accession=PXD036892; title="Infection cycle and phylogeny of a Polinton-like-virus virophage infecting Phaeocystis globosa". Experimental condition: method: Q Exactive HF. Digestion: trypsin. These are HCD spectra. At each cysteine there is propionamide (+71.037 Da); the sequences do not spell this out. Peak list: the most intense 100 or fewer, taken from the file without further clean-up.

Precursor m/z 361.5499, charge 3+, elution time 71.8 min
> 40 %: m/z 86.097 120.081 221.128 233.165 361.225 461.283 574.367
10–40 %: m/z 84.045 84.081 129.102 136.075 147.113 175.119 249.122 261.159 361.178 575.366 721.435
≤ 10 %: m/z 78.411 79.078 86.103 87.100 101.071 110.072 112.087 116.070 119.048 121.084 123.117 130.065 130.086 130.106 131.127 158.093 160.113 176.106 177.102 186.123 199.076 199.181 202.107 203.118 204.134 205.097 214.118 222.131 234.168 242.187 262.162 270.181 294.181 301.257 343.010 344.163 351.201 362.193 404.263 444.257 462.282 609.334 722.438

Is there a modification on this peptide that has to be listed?
No reportable modification.

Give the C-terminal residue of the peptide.
The residue is arginine (R).

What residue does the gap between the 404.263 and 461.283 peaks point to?
The gap equals 57.020 and corresponds to glycine (G), which has a residue mass of 57.021.

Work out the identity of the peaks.
y1 +R = 175.119 | y3 +TK = 404.263 | y4 +G = 461.283 | y5 +I = 574.367 | y6 +F = 721.435 | b2 +TF = 249.122 | y1-NH3 = 158.093 | y4-NH3 = 444.257 | a2 = 221.128 | internal FL-CO = 233.165 | internal FL = 261.159 | imm K-NH3 = 84.081 | imm L/I = 86.097 | imm R-NH3 = 112.087 | imm F = 120.081 | imm L/I 13C = 87.100 | imm F 13C = 121.084 | a2 13C = 222.131 | internal FL-CO 13C = 234.168 | internal FL 13C = 262.162 | y4 13C = 462.282 | y5 13C = 575.366 | y6 13C = 722.438

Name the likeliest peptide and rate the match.
* TFLFIGTKR (0.99)